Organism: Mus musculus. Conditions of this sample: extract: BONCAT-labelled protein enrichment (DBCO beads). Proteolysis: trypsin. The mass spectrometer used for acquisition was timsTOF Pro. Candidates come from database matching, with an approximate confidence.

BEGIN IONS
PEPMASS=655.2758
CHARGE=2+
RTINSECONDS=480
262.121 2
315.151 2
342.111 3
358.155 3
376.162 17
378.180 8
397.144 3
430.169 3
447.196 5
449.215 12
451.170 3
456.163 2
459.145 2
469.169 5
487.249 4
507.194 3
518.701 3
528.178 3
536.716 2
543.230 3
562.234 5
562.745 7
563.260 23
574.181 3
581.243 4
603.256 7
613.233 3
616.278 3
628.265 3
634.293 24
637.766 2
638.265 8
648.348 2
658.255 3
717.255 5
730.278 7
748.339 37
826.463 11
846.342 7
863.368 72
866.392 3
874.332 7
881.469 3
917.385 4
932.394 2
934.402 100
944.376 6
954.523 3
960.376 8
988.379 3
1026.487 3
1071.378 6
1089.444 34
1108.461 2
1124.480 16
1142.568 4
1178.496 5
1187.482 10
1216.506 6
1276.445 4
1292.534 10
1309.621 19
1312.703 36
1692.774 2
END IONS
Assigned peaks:
| m/z | ion |
|---|---|
| 378.180 | y3 |
| 449.215 | y4 |
| 563.260 | y5 |
| 634.293 | y6 |
| 748.339 | y7 |
| 863.368 | y8 |
| 934.402 | y9 |
| 1124.480 | y10 |
| 562.745 | y10(2+) |
| 376.162 | b3 |
| 447.196 | b4 |
| 562.234 | b5 |
| 932.394 | b9 |
| 846.342 | y8-17 |
| 917.385 | y9-17 |
| 1178.496 | y11-17 |
| 358.155 | b3-18 |
| 430.169 | b4-17 |
| 658.255 | b6-18 |
| 730.278 | b7-17 |
Sequence: NAW[Trp->Kynurenin]ADNANAC[Carbamidomethyl]AK
How sure: high
PTMs: oxidation to kynurenine on W3 and carbamidomethylation on C10 | Formula: C52H80N18O20S | Error: -11.2 ppm | Cleavages seen: 8 of 11 | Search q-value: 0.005 | Taxon: Mus musculus | Neutral mass: 1308.537 Da | Order not shown by the fragments: N1-A2, C10-K12